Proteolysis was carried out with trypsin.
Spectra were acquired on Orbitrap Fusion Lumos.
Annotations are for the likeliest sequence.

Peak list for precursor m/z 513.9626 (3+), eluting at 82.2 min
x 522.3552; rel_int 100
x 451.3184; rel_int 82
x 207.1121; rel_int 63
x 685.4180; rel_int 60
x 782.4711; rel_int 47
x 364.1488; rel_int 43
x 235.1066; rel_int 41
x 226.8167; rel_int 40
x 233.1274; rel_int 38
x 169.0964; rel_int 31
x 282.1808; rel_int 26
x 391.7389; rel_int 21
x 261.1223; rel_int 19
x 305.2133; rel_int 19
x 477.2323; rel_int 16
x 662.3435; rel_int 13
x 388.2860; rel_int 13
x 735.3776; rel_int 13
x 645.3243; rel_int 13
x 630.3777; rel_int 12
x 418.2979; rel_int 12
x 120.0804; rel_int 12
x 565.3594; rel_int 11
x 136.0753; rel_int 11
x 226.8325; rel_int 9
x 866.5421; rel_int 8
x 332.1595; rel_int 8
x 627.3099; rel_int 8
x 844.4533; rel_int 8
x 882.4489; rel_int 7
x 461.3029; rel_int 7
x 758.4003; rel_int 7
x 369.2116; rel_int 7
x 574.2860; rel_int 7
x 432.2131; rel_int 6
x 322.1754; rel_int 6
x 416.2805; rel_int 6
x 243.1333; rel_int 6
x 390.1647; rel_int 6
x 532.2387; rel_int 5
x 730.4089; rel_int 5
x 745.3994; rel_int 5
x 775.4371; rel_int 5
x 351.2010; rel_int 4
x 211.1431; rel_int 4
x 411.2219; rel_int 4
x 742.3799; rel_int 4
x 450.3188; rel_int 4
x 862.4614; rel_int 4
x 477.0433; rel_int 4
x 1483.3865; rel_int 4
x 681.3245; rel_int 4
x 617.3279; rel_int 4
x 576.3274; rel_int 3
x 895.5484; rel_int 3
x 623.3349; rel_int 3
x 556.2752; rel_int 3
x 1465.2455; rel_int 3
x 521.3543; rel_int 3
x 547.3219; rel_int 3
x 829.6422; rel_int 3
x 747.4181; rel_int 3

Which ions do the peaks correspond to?
451.32 y1 +K(tmtpro), 522.36 y2 +A, 685.42 y3 +Y, 782.47 y4 +P, 391.74 y4²⁺, 895.55 y5 +L, 235.11 b2 +SF, 364.15 b3 +E, 477.23 b4 +L, 574.29 b5 +P, 645.32 b6 +A, 758.40 b7 +L, 556.28 b5-H2O, 627.31 b6-H2O, 207.11 a2, 617.33 a6, 730.41 a7, 169.10 PA internal, 211.14 LP internal, 233.13 PY-CO internal, 243.13 EL internal, 261.12 PY internal, 282.18 LPA internal, 332.16 PYA internal, 411.22 ELPA internal, 120.08 imm. F, 136.08 imm. Y, 305.21 cleaved tag

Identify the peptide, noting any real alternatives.
SFELPALPYAK(tmtpro) - high